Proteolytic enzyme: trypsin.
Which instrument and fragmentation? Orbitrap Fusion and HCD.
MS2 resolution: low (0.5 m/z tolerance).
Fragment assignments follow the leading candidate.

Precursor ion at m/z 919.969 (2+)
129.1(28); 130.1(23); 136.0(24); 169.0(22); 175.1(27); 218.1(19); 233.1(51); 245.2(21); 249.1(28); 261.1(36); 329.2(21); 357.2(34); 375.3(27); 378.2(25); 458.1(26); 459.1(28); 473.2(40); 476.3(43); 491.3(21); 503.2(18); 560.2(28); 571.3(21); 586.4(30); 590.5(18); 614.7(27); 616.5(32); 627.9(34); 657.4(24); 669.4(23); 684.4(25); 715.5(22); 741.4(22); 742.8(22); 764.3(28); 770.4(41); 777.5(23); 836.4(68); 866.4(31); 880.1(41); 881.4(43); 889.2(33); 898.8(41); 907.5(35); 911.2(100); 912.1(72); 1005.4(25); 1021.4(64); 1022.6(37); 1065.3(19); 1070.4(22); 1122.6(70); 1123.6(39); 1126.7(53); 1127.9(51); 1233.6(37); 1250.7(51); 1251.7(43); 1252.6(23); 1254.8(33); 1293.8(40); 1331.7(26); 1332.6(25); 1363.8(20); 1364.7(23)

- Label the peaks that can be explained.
  y4 = 503.2, y5 = 616.5, y7 = 836.4, y8 = 907.5, y9 = 1021.4, y10 = 1122.6, y11 = 1250.7, y12 = 1363.8, b2 = 261.1, b3 = 375.3, b4 = 476.3, y1-H2O = 129.1, b3-H2O = 357.2, b4-H2O = 458.1, b4-NH3 = 459.1, b5-H2O = 571.3, a2 = 233.1, precursor-H2O^2 = 911.2, immonium Y = 136.0, y9 iso1 = 1022.6, y10 iso1 = 1123.6, y11 iso1 = 1251.7

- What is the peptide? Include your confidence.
  M(+15.99)LNTLQTNAGYLEQVK, probability 99%

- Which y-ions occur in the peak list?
  y4, y5, y7, y8, y9, y10, y11 and y12.

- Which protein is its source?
  Folylpolyglutamate synthase, mitochondrial (FPGS, Q05932), residues 51 to 66.